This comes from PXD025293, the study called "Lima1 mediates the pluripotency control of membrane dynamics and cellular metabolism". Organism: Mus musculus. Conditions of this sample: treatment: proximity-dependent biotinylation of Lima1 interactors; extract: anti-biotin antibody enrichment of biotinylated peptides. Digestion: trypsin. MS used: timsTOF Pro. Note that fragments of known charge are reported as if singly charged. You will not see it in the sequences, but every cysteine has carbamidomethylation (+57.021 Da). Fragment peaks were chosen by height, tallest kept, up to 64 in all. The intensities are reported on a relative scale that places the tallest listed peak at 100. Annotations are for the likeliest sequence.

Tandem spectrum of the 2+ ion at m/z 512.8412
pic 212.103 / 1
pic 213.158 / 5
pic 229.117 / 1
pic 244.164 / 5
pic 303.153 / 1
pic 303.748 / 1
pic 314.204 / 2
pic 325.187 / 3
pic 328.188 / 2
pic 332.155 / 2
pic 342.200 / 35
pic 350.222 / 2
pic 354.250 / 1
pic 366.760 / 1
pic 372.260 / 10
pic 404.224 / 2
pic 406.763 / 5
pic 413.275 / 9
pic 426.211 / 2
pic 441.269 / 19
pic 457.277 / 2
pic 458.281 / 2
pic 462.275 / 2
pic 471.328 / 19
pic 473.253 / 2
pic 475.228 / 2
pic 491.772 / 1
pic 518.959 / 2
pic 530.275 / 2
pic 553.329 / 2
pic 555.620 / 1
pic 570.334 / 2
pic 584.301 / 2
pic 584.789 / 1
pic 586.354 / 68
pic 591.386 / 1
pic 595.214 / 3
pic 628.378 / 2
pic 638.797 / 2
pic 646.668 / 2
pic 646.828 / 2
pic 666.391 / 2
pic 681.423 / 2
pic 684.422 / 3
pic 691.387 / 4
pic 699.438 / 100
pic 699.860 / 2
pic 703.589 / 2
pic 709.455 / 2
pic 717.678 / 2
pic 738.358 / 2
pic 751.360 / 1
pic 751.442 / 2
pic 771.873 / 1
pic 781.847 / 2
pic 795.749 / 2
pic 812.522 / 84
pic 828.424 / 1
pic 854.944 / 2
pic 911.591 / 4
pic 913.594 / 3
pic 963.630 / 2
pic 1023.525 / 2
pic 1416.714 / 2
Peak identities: 699.438 (y6), 812.522 (y7), 586.354 (y5), 342.200 (IID internal), 471.328 (y4), 441.269 (VIID internal), 372.260 (y3), 213.158 (b2), 406.763 (y7 2+), 244.164 (y2), 911.591 (y8), 328.188 (IDV internal), 681.423 (y6-H2O), 350.222 (y6 2+), 229.117 (ID internal), 354.250 (y3-H2O)
Assignment: LVIIDVKPK 0.99
Mods: none
Molecular formula: C49H89N11O12
Explained intensity: 79%
Cleavages seen: 7 of 8
Protein match: 26S proteasome non-ATPase regulatory subunit 7 (Psmd7, P26516)
Residues: 121-129
Specificity: one end was not made by the enzyme